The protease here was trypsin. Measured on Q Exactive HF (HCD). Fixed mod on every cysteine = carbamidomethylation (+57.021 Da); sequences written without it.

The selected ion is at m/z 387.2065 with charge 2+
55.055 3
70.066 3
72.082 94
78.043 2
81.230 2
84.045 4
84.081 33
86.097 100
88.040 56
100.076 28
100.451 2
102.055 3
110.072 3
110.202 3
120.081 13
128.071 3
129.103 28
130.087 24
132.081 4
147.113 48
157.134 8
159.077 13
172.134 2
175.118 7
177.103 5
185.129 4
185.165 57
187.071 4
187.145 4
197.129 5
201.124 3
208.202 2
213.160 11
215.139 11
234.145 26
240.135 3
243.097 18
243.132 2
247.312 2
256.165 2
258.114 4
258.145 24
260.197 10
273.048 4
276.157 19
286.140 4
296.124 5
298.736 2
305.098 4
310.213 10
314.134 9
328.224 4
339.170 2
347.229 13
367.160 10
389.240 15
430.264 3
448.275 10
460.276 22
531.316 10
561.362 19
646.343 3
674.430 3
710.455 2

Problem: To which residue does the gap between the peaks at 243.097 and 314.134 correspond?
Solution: Subtraction gives 71.037, which matches the residue mass of alanine (A) (71.037).

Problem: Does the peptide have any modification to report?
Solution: Yes. What should be reported: formylation on the N-terminus.

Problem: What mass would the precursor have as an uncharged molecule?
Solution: The expression (m/z − 1.00728) × 2 evaluates to 772.398 Da.

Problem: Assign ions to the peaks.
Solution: 147.11 [y1 +K], 276.16 [y2 +E], 389.24 [y3 +L], 460.28 [y4 +A], 531.32 [y5 +A], 646.34 [y6 +D], 128.07 [b1 +[Formyl]-V], 243.10 [b2 +D], 314.13 [b3 +A], 129.10 [y1-H2O], 130.09 [y1-NH3], 258.15 [y2-H2O], 296.12 [b3-H2O], 367.16 [b4-H2O], 100.08 [a1], 286.14 [a3], 157.13 [internal AL-CO], 159.08 [internal DA-CO], 185.13 [internal AL], 187.07 [internal DA], 215.14 [internal LE-CO], 243.13 [internal LE], 256.17 [internal AAL], 72.08 [imm V], 84.05 [imm E-H2O], 84.08 [imm K-NH3], 86.10 [imm L/I], 88.04 [imm D], 102.06 [imm E]

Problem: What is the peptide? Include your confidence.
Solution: [Formyl]-VDAALEK
P(correct): 90%